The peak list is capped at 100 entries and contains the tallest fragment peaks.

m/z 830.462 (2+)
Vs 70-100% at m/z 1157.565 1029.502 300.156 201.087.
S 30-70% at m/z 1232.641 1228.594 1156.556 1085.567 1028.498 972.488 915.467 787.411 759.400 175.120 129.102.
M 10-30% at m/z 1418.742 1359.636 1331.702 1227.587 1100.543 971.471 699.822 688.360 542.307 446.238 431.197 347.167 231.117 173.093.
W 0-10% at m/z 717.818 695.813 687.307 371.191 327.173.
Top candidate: KLSVFGIQSGTPAQAR
Conf.: secure
Other possibilities: none found
Modifications: none; Calculated monoisotopic mass: 1658.9104 Da; Bond coverage: 8 of 15; Protein: Probable septum site-determining protein MinC (minC, A1BB80); Protein positions: 86-101
Identified fragments:
175.120	y1+
542.307	y5+
787.411	y8+
915.467	y9+
1085.567	y11+
1232.641	y12+
1331.702	y13+
1418.742	y14+
446.238	FGIQ internal

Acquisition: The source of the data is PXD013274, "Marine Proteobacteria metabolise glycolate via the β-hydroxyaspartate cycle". Origin (species): Paracoccus denitrificans PD1222. Recorded for this sample: strain: PD1222; material: cells; time: mid-exponential phase; extract: SDS lysate, tryptic peptides (SP3). enzyme=trypsin. These spectra were measured on Q Exactive.